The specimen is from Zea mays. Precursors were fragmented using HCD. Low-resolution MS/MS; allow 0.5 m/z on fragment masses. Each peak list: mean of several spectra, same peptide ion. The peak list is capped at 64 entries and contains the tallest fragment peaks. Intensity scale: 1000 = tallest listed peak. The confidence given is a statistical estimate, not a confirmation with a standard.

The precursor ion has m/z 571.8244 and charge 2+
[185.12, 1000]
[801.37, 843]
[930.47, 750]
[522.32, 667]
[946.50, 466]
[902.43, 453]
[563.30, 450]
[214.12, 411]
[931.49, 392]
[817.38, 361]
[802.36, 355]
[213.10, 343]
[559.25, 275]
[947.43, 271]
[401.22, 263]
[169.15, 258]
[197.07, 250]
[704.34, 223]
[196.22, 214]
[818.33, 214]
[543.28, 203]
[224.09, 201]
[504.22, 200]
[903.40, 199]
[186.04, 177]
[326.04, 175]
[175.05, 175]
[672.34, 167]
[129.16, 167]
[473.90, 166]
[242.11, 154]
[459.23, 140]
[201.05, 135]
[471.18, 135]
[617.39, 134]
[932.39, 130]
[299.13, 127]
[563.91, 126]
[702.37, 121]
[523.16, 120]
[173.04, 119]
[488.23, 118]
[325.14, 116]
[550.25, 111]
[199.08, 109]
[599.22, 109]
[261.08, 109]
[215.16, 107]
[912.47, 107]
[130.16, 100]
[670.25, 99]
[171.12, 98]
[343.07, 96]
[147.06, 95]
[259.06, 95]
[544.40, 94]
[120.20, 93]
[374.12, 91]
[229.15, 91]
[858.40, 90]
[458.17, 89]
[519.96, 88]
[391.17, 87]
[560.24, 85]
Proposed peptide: LVEELANLNK, probability 0.99
Calculated monoisotopic mass: 1141.6343 Da
Intensity explained: 37%
Residues the ladder does not order: L1-V2
Peak identities: y_1+ (147.06), a_2+ (185.12), b_2+ (213.10), y_2+ (261.08), y_3+ (374.12), y_7++ (401.22), b_4+ (471.18), y_4+ (488.23), y_5+ (559.25), y_5+ isotope (560.24), y_6+ (672.34), y_7+ (801.37), y_7+ isotope (802.36), y_8-H2O+ (912.47), y_8+ (930.47), y_8+ isotope (931.49)